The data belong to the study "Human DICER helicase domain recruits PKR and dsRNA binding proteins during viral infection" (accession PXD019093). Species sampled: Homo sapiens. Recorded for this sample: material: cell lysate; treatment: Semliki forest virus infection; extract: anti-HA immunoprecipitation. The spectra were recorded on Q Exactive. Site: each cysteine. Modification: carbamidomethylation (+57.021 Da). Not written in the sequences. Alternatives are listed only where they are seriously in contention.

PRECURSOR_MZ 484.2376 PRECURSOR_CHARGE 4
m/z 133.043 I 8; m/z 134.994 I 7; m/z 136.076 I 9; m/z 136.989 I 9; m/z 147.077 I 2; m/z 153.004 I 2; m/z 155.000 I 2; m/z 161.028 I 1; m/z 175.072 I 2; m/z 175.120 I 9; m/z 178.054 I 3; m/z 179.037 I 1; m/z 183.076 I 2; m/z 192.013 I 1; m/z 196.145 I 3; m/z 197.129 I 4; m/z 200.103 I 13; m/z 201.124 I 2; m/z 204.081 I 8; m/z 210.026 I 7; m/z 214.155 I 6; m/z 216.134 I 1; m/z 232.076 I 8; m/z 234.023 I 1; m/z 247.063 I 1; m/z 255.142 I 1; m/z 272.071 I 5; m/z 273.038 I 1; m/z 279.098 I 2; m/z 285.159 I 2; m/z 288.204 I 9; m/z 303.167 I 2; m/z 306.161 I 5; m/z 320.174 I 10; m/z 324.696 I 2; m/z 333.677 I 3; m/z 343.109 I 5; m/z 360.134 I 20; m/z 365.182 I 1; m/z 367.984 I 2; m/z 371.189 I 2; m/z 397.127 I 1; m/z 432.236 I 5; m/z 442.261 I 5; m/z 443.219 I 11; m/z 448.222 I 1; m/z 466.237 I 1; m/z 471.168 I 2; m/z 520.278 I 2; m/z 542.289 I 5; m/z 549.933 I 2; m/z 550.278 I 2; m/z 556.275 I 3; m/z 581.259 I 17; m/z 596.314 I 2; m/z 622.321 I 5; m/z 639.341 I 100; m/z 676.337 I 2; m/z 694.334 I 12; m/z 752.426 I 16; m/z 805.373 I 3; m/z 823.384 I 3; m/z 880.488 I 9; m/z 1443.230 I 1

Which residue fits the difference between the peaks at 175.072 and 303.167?
The observed gap, 128.095, agrees with the residue mass of lysine (K), 128.095.

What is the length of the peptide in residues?
16 residues long.

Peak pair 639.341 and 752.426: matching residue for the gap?
The gap equals 113.085 and corresponds to leucine or isoleucine (L/I), which has a residue mass of 113.084.

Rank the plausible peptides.
SSKYDLECAQIPVHMR
Match confidence: 0.99

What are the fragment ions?
133.043  imm. C(cam)
136.076  imm. Y
147.077  a_2+
175.072  b_2+
175.120  y_1+
197.129  internal PV
200.103  internal AQ
204.081  internal CA-CO
216.134  internal SK
232.076  internal CA
279.098  internal YD
285.159  b_3-H2O+
303.167  b_3+
306.161  y_2+
320.174  y_5++
360.134  internal CAQ
371.189  y_9+++
432.236  y_7-NH3++
443.219  y_3+
448.222  b_4-H2O+
520.278  internal KYDL
542.289  y_4+
556.275  y_9++
581.259  b_5+
622.321  y_5-NH3+
639.341  y_5+
676.337  b_6-H2O+
752.426  y_6+
805.373  b_7-H2O+
823.384  b_7+
880.488  y_7+

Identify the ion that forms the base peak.
It is y_5+ at m/z 639.341: the last 5 residues (PVHMR), charge 1+.